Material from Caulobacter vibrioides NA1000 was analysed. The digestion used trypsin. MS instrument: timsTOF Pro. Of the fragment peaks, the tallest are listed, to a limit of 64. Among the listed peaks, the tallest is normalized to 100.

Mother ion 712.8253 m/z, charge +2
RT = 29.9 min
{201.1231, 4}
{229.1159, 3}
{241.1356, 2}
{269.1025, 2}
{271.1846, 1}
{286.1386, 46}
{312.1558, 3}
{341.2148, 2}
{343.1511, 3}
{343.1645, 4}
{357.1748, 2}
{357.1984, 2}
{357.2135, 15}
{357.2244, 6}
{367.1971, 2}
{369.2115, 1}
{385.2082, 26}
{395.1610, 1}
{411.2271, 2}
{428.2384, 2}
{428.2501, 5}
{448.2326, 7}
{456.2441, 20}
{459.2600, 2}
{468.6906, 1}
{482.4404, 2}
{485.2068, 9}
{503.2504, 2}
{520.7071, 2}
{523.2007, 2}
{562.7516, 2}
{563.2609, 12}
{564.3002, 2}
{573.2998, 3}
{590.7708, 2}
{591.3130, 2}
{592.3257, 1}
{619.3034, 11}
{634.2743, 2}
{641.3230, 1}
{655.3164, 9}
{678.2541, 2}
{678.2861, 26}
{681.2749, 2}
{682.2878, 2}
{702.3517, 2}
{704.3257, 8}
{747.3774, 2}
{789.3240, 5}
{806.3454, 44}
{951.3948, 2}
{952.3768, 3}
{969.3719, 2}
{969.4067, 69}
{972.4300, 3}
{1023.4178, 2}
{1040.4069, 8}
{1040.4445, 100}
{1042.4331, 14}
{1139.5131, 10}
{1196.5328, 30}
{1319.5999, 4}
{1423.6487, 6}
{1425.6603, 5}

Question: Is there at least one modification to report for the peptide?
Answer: Yes, specifically carbamidomethylation on C10.

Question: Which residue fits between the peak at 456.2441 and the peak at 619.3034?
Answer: The separation is 163.0593, consistent with tyrosine (Y) at residue mass 163.0633.

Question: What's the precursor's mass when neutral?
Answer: 1423.636 Da. Working: subtract the proton mass 1.00728 from the m/z, then multiply by 2.

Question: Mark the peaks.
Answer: 201.1231 a2, 229.1159 b2, 286.1386 b3, 341.2148 int(LGVA), 357.2135 a4, 367.1971 b4-H2O, 385.2082 b4, 395.1610 y6-NH3^2, 428.2501 a5, 448.2326 y3, 456.2441 b5, 485.2068 y7^2, 563.2609 y4, 591.3130 a6, 619.3034 b6, 655.3164 y11^2, 678.2861 y5, 789.3240 y6-NH3, 806.3454 y6, 951.3948 y7-H2O, 952.3768 y7-NH3, 969.4067 y7, 1023.4178 y8-NH3, 1040.4445 y8, 1139.5131 y9, 1196.5328 y10

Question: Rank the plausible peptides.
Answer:
#1 DLGVAYQDDC[+57.0215]IR (0.99)

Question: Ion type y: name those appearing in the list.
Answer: y3, y4, y5, y6, y7, y8, y9, y10 and y11.

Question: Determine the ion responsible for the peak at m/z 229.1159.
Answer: For m/z 229.1159, the assignment is b2: the first 2 residues (DL), charge 1+.

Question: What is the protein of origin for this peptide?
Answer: LPS-assembly protein LptD (lptD, A0A0H3CA88), residues 755 to 766.

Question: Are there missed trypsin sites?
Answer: No missed cleavages.